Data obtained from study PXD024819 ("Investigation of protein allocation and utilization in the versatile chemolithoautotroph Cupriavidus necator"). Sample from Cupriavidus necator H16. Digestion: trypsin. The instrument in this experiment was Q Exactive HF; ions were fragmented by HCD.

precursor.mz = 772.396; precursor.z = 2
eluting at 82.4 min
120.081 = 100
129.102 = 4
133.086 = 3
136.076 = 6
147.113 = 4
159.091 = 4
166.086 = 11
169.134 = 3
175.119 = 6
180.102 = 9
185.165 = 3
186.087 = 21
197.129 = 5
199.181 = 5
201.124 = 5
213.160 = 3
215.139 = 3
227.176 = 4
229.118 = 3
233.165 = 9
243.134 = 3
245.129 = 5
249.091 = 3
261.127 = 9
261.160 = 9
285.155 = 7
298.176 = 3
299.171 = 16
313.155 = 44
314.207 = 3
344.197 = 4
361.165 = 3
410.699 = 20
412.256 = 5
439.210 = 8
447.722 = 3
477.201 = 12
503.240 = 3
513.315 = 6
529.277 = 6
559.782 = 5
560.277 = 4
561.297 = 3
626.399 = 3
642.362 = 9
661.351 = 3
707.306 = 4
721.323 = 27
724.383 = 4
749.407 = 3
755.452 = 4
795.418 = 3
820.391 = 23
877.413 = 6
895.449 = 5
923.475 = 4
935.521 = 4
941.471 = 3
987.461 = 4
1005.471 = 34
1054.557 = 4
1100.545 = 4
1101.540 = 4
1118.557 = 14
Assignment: IM[Oxidation]TDPFVGQLIFF 99%
Modified residues: oxidation on M2
Source protein: Elongation factor G (fusA, Q0K611)
Protein positions: 324-336
Organism: Cupriavidus necator
Observed mass: 1542.777 Da
Cleavage: one end was not made by the enzyme
Order taken from the database: I1-M2, T3-D4, P5-F6
Interpreted peaks:
immonium F: 120.081
y1+: 166.086
internal GQ: 186.087
b2-CH4SO+: 197.129
internal LI-CO: 199.181
internal LI: 227.176
internal IF-CO: 233.165
internal PF: 245.129
internal M[Oxidation]T: 249.091
b2+: 261.127
internal IF: 261.160
internal VGQ: 285.155
b3-CH4SO+: 298.176
internal GQL: 299.171
y2+: 313.155
internal PFV: 344.197
internal GQLI: 412.256
b4+: 477.201
internal PFVGQ: 529.277
internal PFVGQL: 642.362
b6+: 721.323
b7+: 820.391
b8+: 877.413
b9-CH4SO+: 941.471
b9-H2O+: 987.461
b9+: 1005.471
b10-CH4SO+: 1054.557
b10-H2O+: 1100.545
b10-H2O+ isotope: 1101.540
b10+: 1118.557